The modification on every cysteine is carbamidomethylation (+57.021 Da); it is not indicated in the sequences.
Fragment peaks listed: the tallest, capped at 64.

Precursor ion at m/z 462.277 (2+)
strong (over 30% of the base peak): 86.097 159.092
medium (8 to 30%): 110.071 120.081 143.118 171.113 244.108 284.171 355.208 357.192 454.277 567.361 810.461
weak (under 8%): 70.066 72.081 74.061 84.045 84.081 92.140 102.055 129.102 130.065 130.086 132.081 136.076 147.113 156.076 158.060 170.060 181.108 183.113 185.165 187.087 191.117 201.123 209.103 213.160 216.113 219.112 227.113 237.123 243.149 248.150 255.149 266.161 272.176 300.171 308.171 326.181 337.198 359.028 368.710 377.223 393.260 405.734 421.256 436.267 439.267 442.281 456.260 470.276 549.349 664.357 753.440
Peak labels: 147.113 = y1 +K | 284.171 = y2 +H | 355.208 = y3 +A | 454.277 = y4 +V | 567.361 = y5 +I | 753.440 = y6 +W | 377.223 = y6++ | 810.461 = y7 +G | 405.734 = y7++ | 171.113 = b2 +LG | 357.192 = b3 +W | 470.276 = b4 +I | 129.102 = y1-H2O | 130.086 = y1-NH3 | 266.161 = y2-H2O | 337.198 = y3-H2O | 436.267 = y4-H2O | 368.710 = y6-NH3++ | 143.118 = a2 | 442.281 = a4 | 181.108 = int. AH-CO | 185.165 = int. IV-CO | 209.103 = int. AH | 213.160 = int. IV | 216.113 = int. GW-CO | 244.108 = int. GW | 272.176 = int. WI-CO | 300.171 = int. WI | 308.171 = int. VAH | 421.256 = int. IVAH | 456.260 = int. GWIV | 72.081 = imm(V) | 84.081 = imm(K-NH3) | 86.097 = imm(L/I) | 110.071 = imm(H) | 159.092 = imm(W)
Top hit: LGWIVAHK (very high, 99%)
PTMs: none
Chemical formula: C45H70N12O9
Calculated mass: 922.5389 Da
Matched intensity: 84%
Bonds covered: 7 of 7
Protein: Aminotransferase, class I (COPRO5265_0556, B5Y814)
Organism: Coprothermobacter proteolyticus
Order not shown by the fragments: none

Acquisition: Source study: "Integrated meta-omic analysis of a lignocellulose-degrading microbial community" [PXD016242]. Conditions of this sample: organism: SEM1b microbial consortium (Ruminiclostridium thermocellum, Coprothermobacter proteolyticus, Methanothermobacter thermautotrophicus and others); material: cells from culture; medium: spruce cellulose medium; time: 23 h. Digestion: trypsin. Fragmentation by HCD; spectra measured on Q Exactive.